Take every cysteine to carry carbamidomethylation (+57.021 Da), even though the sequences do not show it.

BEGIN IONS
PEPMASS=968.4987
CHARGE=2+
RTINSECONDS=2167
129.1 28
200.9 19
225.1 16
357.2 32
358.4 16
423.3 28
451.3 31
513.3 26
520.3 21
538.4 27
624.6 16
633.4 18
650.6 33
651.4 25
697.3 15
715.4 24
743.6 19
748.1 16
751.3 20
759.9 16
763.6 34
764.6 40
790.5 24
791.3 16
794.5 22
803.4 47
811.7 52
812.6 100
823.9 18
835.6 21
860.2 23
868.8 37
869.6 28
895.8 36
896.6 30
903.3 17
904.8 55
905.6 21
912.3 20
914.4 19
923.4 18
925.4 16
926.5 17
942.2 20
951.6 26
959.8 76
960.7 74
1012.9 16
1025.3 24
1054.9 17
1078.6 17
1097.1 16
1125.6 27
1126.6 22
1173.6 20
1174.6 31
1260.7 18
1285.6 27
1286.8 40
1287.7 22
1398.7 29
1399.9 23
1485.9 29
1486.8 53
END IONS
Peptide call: LSLHSLCSCDIHRPLK (0.99)
PTMs: only the fixed ones | Matched intensity: 41% | Measured neutral mass: 1934.983 Da | Order taken from the database: L3-H4, S8-D10, P14-L15
Fragment ions: {"y3": 357.2, "y4": 513.3, "y5": 650.6, "y6": 763.6, "y9": 1125.6, "y10": 1285.6, "y11": 1398.7, "y12": 1485.9, "y12 2+": 743.6, "y14 2+": 868.8, "y15 2+": 912.3, "b4": 451.3, "b5": 538.4, "b10": 1173.6, "b11": 1286.8, "b13 2+": 790.5, "b15 2+": 895.8, "y1-H2O": 129.1, "b5-H2O": 520.3, "a4": 423.3, "b6-H2O or y5-NH3": 633.4, "precursor-H2O 2+": 959.8, "y9 M+1": 1126.6, "b11 M+1": 1287.7, "y11 M+1": 1399.9}

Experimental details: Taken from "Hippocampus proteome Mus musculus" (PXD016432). The sample was sourced from Mus musculus. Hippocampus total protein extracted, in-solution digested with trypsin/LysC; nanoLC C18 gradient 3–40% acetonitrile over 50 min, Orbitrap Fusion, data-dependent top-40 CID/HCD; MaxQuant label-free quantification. Protein cleavage by trypsin. Tandem mass spectra were obtained on Orbitrap Fusion ETD by means of HCD fragmentation. Fragment tolerance: 0.5 m/z.